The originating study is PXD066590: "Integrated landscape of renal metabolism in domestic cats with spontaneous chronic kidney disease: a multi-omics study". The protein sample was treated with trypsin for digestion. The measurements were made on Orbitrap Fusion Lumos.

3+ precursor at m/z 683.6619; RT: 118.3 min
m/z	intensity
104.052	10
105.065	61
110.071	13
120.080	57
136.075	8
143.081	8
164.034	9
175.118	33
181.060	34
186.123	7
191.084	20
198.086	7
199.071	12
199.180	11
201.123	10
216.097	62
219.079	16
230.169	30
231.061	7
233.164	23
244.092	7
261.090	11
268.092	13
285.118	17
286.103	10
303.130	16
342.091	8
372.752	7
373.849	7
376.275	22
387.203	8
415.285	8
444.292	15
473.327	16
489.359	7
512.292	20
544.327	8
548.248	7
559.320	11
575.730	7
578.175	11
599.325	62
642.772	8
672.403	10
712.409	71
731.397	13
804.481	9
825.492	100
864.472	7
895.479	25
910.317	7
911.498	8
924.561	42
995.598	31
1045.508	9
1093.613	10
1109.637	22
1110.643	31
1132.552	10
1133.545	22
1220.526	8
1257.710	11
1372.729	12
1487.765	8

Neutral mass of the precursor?
The neutral mass is 2047.964 Da, from (m/z − 1.00728) × 3.

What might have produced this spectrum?
SQSMEDDFNAVLLSHTVR
ID confidence: 99%

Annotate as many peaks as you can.
  825.492 y7
  712.409 y6
  599.325 y5
  216.097 b2
  120.080 imm(F)
  924.561 y8
  175.118 y1
  1110.643 y10 13C
  995.598 y9
  1109.637 y10
  191.084 int(SM-CO)
  512.292 y4
  285.118 b3-H2O
  219.079 int(SM)
  303.130 b3
  110.071 imm(H)
  199.071 b2-NH3
  261.090 int(ME)
  201.123 int(LS)
  104.052 imm(M)
  286.103 b3-NH3
  198.086 b2-H2O
  231.061 int(DD)